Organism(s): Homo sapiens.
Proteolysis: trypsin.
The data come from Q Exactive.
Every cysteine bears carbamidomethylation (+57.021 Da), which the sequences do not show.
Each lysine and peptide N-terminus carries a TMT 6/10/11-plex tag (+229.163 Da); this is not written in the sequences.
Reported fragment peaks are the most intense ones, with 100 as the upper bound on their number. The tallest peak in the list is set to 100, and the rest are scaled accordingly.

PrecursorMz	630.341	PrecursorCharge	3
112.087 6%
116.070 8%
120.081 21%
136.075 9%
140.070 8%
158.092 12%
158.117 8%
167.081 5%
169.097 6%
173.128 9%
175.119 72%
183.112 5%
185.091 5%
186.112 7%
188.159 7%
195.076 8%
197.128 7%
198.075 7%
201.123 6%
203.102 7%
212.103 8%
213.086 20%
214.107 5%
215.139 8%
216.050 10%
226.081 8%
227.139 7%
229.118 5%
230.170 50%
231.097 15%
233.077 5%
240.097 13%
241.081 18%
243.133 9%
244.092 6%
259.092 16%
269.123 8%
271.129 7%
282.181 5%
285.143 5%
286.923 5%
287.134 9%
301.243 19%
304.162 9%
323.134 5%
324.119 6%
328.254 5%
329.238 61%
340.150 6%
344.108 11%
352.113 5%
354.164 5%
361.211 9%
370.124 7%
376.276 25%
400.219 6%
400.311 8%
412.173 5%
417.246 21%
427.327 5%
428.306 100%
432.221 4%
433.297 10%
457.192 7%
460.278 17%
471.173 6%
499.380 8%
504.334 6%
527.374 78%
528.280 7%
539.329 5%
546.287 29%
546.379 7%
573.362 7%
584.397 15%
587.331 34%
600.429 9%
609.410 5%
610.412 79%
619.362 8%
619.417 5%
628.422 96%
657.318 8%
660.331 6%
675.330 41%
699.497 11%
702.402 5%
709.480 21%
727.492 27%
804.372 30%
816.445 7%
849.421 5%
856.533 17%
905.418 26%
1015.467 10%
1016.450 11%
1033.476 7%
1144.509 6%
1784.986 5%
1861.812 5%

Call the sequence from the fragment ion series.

Converting the precursor at m/z 630.341 (3+) to neutral mass gives 1888.001 Da.

y series from the C-terminal end, starting value H2O + H+ (19.018):
y1 175.119: +156.101 = R
y2 304.162: +129.043 = E
y3 417.246: +113.084 = L/I
y4 546.287: +129.041 = E
y5 675.330: +129.043 = E
y6 804.372: +129.042 = E
y7 905.418: +101.046 = T
y8 1033.476: +128.058 = Q
Intact peptide (MH+) less the final y ion: 855.53 = an unread stretch

b series from the N-terminal end, starting value H+ (1.007):
b1 329.238: +328.231 = V with the terminal +229.16
b2 428.306: +99.068 = V
b3 527.374: +99.068 = V
b4 628.422: +101.048 = T
b5 727.492: +99.070 = V
b6 856.533: +129.041 = E

We match the spectrum to VVVTVEQTEEELER, calculated mass 1887.999 Da. Caveat: nothing in these steps tells L from I.

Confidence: almost certain, 99%
Fragment assignments:
428.306: b2
628.422: b4
610.412: b4-H2O
527.374: b3
175.119: y1
329.238: b1
230.170: intact tag
675.330: y5
804.372: y6
546.287: y4
727.492: b5
905.418: y7
709.480: b5-H2O
417.246: y3
213.086: internal TE-H2O
301.243: a1
241.081: internal EE-H2O
856.533: b6
259.092: internal EE
231.097: internal TE
158.092: y1-NH3
1016.450: y8-NH3
699.497: a5
1015.467: y8-H2O
600.429: a4
243.133: internal EL
304.162: y2
173.128: internal VT-CO
287.134: y2-NH3
657.318: y5-H2O
499.380: a3
400.311: a2
215.139: internal EL-CO
203.102: internal TE-CO
1033.476: y8
528.280: y4-H2O
1144.509: y9-H2O
112.087: R-NH3 immonium
400.219: y3-NH3
201.123: internal VT
229.118: internal VE
183.112: internal VT-H2O